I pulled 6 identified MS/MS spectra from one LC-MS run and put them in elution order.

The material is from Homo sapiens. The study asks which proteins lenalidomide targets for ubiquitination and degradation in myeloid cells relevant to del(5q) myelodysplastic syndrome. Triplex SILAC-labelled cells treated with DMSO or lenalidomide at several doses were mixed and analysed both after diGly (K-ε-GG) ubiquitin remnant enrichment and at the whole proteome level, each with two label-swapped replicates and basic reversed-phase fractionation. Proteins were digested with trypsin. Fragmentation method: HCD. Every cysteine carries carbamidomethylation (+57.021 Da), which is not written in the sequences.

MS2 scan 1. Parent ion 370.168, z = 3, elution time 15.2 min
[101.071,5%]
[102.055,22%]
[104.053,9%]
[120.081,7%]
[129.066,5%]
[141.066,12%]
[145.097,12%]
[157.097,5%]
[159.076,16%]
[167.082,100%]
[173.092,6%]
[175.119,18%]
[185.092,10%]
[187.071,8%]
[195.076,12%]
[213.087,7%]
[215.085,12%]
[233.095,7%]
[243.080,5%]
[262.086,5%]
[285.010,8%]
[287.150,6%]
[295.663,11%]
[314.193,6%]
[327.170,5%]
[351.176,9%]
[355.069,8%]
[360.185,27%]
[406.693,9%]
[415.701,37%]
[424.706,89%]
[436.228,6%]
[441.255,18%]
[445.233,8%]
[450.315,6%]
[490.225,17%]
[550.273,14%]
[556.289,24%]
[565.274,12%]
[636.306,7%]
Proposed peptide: EMEEQMRR
Certainty: 0.99
Alternatives: -
Annotation: {"y6++": 424.71, "y6-H2O++": 415.70, "y5++": 360.19, "a1": 102.06, "y1": 175.12, "y7++": 490.23, "y4++": 295.66, "y5-H2O++": 351.18, "M immonium": 104.05, "y3-NH3": 445.23, "a2": 233.10, "y4-NH3++": 287.15, "y2-NH3": 314.19, "Q immonium": 101.07, "b2-H2O": 243.08}

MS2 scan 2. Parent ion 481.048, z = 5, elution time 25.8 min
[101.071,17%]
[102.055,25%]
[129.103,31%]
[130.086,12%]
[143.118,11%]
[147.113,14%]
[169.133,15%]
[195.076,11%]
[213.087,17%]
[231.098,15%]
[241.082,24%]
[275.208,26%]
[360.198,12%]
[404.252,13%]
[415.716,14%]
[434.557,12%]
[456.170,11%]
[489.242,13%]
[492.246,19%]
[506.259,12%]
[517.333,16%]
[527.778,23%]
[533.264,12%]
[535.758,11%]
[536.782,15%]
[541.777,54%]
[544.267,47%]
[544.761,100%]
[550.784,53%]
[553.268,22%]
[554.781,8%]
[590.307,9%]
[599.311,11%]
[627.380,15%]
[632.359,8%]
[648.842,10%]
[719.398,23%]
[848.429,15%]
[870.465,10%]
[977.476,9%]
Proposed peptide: ETDQKKEAVAPVQEESDLEKK
Certainty: 0.99
Alternatives: -
Annotation: {"y9-NH3++": 544.76, "b10-H2O++": 541.78, "b10++": 550.78, "y9-H2O++": 544.27, "y1-H2O": 129.10, "y2": 275.21, "a1": 102.06, "y6": 719.40, "y9++": 553.27, "Q immonium": 101.07, "b2-H2O": 213.09, "y4": 517.33, "b2": 231.10, "y7": 848.43, "y7-H2O++": 415.72, "y1": 147.11, "y8++": 489.24, "y3": 404.25, "y11+++": 434.56, "y1-NH3": 130.09, "b9-H2O++": 506.26, "y6++": 360.20, "b11++": 599.31, "b4-H2O": 456.17, "b12++": 648.84, "y8": 977.48, "b11-H2O++": 590.31, "y5": 632.36}

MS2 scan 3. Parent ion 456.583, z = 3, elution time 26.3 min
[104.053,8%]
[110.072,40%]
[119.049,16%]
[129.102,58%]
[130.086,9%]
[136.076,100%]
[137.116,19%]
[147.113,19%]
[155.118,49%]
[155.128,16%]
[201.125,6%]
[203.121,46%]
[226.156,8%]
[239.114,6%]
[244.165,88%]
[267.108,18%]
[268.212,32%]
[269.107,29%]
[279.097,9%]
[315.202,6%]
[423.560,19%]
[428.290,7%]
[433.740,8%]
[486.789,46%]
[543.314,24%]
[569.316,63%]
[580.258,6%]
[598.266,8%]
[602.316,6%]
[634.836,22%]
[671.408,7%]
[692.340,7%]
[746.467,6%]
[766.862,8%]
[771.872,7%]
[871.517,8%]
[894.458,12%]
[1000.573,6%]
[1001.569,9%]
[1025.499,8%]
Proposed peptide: VMHETVKDLAPK
Certainty: 0.99
Alternatives: -
Annotation: {"y2": 244.17, "y10++": 569.32, "y1-H2O": 129.10, "a2": 203.12, "H immonium": 110.07, "internal MH": 269.11, "y5": 543.31, "y11++": 634.84, "y11+++": 423.56, "y1": 147.11, "internal HE": 267.11, "y1-NH3": 130.09, "b5": 598.27, "y8": 871.52, "y2-H2O": 226.16, "M immonium": 104.05, "y4": 428.29, "y6": 671.41, "y9": 1000.57, "b5-H2O": 580.26, "b11-H2O++": 602.32, "internal HE-CO": 239.11, "y3": 315.20, "internal TV": 201.13}

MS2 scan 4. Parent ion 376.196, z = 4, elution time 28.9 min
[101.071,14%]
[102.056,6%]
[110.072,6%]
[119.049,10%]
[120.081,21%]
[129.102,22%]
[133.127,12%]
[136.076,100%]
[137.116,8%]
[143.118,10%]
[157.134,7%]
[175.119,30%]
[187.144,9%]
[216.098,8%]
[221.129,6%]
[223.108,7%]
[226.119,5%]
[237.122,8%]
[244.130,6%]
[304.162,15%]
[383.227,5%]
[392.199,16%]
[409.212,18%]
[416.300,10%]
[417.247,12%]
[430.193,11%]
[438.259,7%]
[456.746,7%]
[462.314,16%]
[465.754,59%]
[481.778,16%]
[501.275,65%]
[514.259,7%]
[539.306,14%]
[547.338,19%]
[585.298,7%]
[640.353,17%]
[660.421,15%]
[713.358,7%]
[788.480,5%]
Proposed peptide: DKEGAALREDLER
Certainty: 0.99
Alternatives: -
Annotation: {"y8++": 501.28, "y7++": 465.75, "y1": 175.12, "y6++": 409.21, "y2": 304.16, "y3": 417.25, "b4": 430.19, "y4-H2O": 514.26, "y7-H2O++": 456.75, "E immonium": 102.06, "b2": 244.13, "b2-H2O": 226.12}

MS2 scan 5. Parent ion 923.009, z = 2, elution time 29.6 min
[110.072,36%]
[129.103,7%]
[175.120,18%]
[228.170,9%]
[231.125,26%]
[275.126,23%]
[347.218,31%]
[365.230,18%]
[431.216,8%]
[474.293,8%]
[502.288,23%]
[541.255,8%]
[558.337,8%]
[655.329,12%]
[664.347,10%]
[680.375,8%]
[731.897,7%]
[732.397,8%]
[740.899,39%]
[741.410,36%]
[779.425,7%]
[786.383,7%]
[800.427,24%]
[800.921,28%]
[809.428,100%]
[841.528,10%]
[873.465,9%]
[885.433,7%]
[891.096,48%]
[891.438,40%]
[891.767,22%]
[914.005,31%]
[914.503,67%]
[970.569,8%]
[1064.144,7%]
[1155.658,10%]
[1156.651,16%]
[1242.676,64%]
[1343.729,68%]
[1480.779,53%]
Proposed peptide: VKHHTSGQEGLLAAGALR
Certainty: 0.99
Alternatives: -
Annotation: {"y16++": 809.43, "y14": 1343.73, "prec-NH3++": 914.50, "y13": 1242.68, "y15": 1480.78, "y15++": 740.90, "H immonium": 110.07, "b3-H2O": 347.22, "prec-H2O++": 914.01, "y16-NH3++": 800.92, "y16-H2O++": 800.43, "b4": 502.29, "internal HH": 275.13, "y1": 175.12, "b3": 365.23, "y9": 841.53, "y12": 1155.66, "b2": 228.17, "y17++": 873.47, "y10": 970.57, "a4": 474.29, "y6": 558.34, "y15-H2O++ M+1": 732.40, "y15-H2O++": 731.90}

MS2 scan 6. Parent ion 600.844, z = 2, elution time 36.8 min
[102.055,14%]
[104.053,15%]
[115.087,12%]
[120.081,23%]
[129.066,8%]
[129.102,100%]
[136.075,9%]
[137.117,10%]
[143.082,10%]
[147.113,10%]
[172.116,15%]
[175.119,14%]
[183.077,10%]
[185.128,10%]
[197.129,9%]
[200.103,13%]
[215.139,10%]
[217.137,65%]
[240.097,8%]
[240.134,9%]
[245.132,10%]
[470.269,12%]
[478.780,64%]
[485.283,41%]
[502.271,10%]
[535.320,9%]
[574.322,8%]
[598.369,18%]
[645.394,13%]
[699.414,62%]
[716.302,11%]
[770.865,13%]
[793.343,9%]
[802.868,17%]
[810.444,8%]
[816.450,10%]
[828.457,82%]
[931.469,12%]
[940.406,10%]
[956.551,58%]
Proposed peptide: MIKETLPNVR
Certainty: 0.99
Alternatives: -
Annotation: {"y7": 828.46, "a2": 217.14, "y8++": 478.78, "y6": 699.41, "y8": 956.55, "y4": 485.28, "y5": 598.37, "M immonium": 104.05, "y1": 175.12, "E immonium": 102.06, "y8-NH3++": 470.27, "b4": 502.27, "internal TL": 215.14, "b2": 245.13, "internal TL-H2O": 197.13, "y9++": 535.32, "y7-H2O": 810.44}